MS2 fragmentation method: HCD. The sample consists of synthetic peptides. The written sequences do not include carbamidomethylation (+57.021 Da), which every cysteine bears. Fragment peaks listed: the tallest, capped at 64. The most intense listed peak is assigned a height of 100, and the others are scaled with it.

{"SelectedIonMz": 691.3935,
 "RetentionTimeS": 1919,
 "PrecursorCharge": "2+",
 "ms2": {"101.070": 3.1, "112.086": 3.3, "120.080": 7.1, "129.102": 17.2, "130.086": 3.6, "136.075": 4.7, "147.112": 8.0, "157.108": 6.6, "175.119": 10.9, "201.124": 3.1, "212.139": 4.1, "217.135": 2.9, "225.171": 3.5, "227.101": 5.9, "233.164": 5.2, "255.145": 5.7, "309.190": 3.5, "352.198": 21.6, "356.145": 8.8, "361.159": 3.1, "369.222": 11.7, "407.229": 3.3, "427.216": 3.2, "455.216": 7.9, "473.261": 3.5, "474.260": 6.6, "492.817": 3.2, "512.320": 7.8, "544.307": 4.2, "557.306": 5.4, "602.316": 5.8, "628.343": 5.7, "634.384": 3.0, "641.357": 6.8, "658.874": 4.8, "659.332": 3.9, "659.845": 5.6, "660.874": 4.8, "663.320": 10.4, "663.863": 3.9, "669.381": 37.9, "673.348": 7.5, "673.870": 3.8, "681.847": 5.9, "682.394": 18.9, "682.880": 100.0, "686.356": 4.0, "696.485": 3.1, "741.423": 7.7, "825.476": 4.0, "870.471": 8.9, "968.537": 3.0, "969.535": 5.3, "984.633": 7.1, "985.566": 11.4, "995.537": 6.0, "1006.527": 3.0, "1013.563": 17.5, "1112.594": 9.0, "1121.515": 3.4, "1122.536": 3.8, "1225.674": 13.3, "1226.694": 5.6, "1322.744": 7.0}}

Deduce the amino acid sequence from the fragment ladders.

The precursor has m/z 691.3935 and charge 2+, which gives a neutral mass of 1380.772 Da.

y series | from C-terminus | start H2O + H+ (19.018):
y1 175.119: +156.101 = R
y3 369.222: +194.103 = maybe P + P
y5 557.306: +188.084 = tentatively S + T, order unknown
y6 628.343: +71.037 = A
y7 741.423: +113.080 = L/I
y8 870.471: +129.048 = E
y10 1112.594: +242.123 = tentatively E + L/I, or K + N, order unknown
y11 1225.674: +113.080 = L/I
Last y ion to whole peptide (MH+): 156.11 = R

Starting from a proton (1.007), the b series reads from the N-terminus:
b 512.320: +511.313 = residues not identified by this step
b 641.357: +129.037 = E
b 825.476: +184.119 = tentatively A + L/I, order unknown
b 1013.563: +188.087 = tentatively S + T, order unknown
From the final b ion to the whole peptide (MH+ minus water): 350.21 = residues not identified by this step

Combined: RL(242.123 Da)ELA(188.087 Da)(194.103 Da)R. These steps give only the mass of each gap. Read L as L or I.

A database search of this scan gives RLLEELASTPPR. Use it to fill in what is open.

242.123 Da is LE, whose residues add up to 242.127.
188.087 Da is ST, whose residues add up to 188.080.
194.103 Da is PP, whose residues add up to 194.106.
Its calculated mass is 1380.773 Da, and the precursor gives 1380.772.

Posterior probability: 0.99
Fragment ions: {"R-17 immonium": 112.086, "y1-18": 157.108, "y1": 175.119, "y2-17": 255.145, "y3-17": 352.198, "y3": 369.222, "y8-17^2+": 427.216, "b4": 512.320, "y5": 557.306, "y6": 628.343, "b5": 641.357, "parent-18^2+": 682.394, "parent-17^2+": 682.880, "y7": 741.423, "b7": 825.476, "y8": 870.471, "a9": 985.566, "b9-18": 995.537, "b9": 1013.563, "y10": 1112.594, "y11": 1225.674}